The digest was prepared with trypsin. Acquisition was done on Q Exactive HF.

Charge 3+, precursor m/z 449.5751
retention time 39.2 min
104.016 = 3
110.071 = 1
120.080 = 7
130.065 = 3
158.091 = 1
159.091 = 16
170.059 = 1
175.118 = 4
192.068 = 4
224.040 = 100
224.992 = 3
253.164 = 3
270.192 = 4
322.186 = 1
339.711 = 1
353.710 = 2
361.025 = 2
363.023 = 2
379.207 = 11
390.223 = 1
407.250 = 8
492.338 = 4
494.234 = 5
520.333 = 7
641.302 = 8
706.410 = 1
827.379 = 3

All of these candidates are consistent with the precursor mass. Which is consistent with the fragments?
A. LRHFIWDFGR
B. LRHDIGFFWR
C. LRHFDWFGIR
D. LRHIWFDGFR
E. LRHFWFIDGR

D fits best. The b and y ions that match come to 5 for A, 3 for B, 3 for C, 11 for D and 3 for E.

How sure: 99%
Peak labels: 159.091 imm(W), 379.207 y3, 641.302 y5, 407.250 b3, 520.333 b4, 120.080 imm(F), 494.234 y4, 492.338 a4, 175.118 y1, 270.192 b2, 827.379 y6, 253.164 b2-NH3, 353.710 b5++, 322.186 y2, 110.071 imm(H), 706.410 b5, 158.091 y1-NH3, 390.223 b3-NH3